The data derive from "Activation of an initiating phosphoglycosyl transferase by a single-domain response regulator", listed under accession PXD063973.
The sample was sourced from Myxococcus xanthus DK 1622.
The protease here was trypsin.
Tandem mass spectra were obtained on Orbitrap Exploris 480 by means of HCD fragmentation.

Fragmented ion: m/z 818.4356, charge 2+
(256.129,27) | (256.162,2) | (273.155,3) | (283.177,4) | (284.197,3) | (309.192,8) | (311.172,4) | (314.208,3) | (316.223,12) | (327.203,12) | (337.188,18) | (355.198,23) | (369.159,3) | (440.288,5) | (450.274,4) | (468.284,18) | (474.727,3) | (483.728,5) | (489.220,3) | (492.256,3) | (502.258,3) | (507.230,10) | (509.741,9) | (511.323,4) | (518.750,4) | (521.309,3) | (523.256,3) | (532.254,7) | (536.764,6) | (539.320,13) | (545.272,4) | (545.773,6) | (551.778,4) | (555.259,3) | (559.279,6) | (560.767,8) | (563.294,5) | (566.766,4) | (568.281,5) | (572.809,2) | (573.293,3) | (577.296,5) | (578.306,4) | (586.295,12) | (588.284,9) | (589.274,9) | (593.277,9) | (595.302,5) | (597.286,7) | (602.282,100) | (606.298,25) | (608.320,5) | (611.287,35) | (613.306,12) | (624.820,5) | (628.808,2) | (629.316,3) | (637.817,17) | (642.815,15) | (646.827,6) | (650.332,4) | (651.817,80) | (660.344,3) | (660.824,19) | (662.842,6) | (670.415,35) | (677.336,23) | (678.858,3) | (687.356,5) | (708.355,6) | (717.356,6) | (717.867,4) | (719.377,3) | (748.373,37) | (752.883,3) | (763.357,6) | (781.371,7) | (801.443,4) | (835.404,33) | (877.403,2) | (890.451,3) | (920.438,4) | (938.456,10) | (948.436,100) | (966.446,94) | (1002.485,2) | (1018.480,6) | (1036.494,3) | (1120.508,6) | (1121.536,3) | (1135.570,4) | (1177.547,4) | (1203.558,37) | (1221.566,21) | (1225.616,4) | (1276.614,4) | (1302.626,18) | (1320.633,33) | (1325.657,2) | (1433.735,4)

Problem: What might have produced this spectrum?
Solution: ANPSHVAASMPGTVIAL
Estimated confidence: 90%

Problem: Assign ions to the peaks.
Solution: 316.223 -> y3, 670.415 -> y7, 801.443 -> y8, 507.230 -> b5, 606.298 -> b6, 677.336 -> b7, 748.373 -> b8, 835.404 -> b9, 966.446 -> b10, 483.728 -> b10²⁺, 532.254 -> b11²⁺, 1120.508 -> b12, 560.767 -> b12²⁺, 1221.566 -> b13, 611.287 -> b13²⁺, 1320.633 -> b14, 660.824 -> b14²⁺, 1433.735 -> b15, 717.356 -> b15²⁺, 752.883 -> b16²⁺, 489.220 -> b5-H2O, 588.284 -> b6-H2O, 589.274 -> b6-NH3, 948.436 -> b10-H2O, 474.727 -> b10-H2O²⁺, 1203.558 -> b13-H2O, 602.282 -> b13-H2O²⁺, 1302.626 -> b14-H2O, 651.817 -> b14-H2O²⁺, 708.355 -> b15-H2O²⁺, 578.306 -> a6, 938.456 -> a10, 256.129 -> internal PGT, 284.197 -> internal VIA, 314.208 -> internal TVI, 355.198 -> internal PGTV, 468.284 -> internal PGTVI, 492.256 -> internal PSHVA, 539.320 -> internal PGTVIA, 563.294 -> internal PSHVAA

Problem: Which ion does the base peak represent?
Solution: m/z 602.282 is labelled b13-H2O²⁺, which refers to the first 13 residues (ANPSHVAASMPGT), charge 2+ after loss of water.